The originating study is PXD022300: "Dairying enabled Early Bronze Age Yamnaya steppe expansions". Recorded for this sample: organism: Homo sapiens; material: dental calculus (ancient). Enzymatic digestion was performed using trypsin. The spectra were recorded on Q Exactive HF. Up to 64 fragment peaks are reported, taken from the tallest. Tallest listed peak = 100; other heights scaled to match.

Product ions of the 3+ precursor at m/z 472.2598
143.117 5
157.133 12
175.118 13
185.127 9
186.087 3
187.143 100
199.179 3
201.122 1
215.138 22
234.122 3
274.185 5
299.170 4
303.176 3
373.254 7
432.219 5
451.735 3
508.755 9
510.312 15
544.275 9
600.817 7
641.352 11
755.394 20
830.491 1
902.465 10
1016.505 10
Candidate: TILANFNMHVVR (prob. 0.99)
Mods: none; Elemental formula: C63H103N19O16S; Precursor error: +1.8 ppm; Share of listed intensity explained: 93%; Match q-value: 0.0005; Stretches of unproven order: T1-I2
Assignments: internal LA-CO 157.133, y1 175.118, internal LA 185.127, internal AN 186.087, a2 187.143, b2 215.138, y2 274.185, internal LAN 299.170, y3 373.254, y7++ 451.735, y8++ 508.755, y4 510.312, y9++ 544.275, y10++ 600.817, y5 641.352, y6 755.394, y7 902.465, y8 1016.505